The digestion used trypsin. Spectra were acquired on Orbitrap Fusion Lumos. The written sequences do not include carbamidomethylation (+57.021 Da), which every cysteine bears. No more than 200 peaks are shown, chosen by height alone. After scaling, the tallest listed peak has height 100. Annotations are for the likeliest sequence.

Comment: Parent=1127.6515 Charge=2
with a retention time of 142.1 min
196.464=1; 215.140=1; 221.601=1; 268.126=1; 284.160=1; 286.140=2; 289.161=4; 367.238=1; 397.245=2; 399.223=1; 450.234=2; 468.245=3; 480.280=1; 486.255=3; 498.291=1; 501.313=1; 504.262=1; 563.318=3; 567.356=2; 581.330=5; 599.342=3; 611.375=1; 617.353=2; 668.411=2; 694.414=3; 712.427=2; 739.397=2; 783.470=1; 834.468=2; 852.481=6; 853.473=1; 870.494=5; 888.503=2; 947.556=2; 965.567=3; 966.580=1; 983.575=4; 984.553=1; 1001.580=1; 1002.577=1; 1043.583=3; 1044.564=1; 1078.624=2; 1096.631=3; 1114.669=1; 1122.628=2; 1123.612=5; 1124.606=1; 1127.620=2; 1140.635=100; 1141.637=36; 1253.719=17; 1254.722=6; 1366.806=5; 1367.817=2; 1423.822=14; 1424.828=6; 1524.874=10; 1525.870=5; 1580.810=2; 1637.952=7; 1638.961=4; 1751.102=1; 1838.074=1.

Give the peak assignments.
215.14 is internal-TL, 286.14 is b3-H2O, 289.16 is y3, 399.22 is b4-H2O, 486.26 is b5-H2O, 501.31 is y5, 504.26 is b5, 599.34 is b6-H2O, 617.35 is b6, 870.49 is b9-H2O, 888.50 is b9, 983.58 is b10-H2O, 1001.58 is b10, 1002.58 is b10+i, 1043.58 is y11, 1114.67 is b11, 1122.63 is y12-H2O, 1123.61 is y12-NH3, 1124.61 is y12-NH3+i, 1140.64 is y12, 1141.64 is y12+i, 1253.72 is y13, 1254.72 is y13+i, 1366.81 is y14, 1367.82 is y14+i, 1423.82 is y15, 1424.83 is y15+i, 1524.87 is y16, 1525.87 is y16+i, 1637.95 is y17, 1638.96 is y17+i, 1838.07 is y19

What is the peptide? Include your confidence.
TTTLSILTGLLPPTSGTVLVGGR, probability 99%

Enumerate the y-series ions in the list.
y3, y5, y11, y12, y13, y14, y15, y16, y17 and y19.

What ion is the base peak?
The ion observed at m/z 1140.635 is y12. It represents the last 12 residues (PPTSGTVLVGGR), charge 1+.

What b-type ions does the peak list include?
b5, b6, b9, b10 and b11.

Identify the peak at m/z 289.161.
m/z 289.161: y3, the last 3 residues (GGR), charge 1+.